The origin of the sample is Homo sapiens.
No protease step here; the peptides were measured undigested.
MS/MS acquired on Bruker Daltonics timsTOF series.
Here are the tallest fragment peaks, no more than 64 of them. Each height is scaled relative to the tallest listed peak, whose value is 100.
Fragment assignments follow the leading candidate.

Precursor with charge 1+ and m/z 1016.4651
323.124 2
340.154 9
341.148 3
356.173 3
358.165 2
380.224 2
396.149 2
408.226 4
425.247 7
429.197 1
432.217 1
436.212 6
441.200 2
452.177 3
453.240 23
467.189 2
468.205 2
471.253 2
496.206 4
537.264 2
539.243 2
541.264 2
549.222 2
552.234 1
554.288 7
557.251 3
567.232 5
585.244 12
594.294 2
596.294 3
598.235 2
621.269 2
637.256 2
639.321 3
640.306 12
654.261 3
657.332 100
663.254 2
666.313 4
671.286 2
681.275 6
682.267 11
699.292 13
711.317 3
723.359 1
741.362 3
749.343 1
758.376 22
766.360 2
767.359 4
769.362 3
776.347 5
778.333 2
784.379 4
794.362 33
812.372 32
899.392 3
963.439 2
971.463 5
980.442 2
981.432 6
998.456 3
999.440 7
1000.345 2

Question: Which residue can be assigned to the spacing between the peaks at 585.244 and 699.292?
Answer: Gap of 114.048 observed, consistent with residue mass 114.043 for asparagine (N).

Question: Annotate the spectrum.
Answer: {"340.154": "internal PGAN", "432.217": "y_3", "453.240": "internal PGANL", "496.206": "b_5-H2O", "557.251": "a_6", "567.232": "b_6-H2O", "585.244": "b_6", "640.306": "y_6-NH3", "657.332": "y_6", "671.286": "a_7", "681.275": "b_7-H2O", "682.267": "b_7-NH3", "699.292": "b_7", "741.362": "y_7-NH3", "758.376": "y_7", "784.379": "a_8", "794.362": "b_8-H2O", "812.372": "b_8", "998.456": "parent-H2O", "999.440": "parent-NH3"}

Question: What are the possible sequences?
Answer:
- EETPGANLW	99%

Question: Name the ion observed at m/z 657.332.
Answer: Assignment for m/z 657.332: y_6, i.e. the last 6 residues (PGANLW), charge 1+.

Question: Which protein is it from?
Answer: Immunoglobulin heavy constant alpha 1 (IGHA1, P01876), residues 353 to 361; number of other genes with the same peptide: 1.

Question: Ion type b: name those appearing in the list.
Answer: b6, b7 and b8.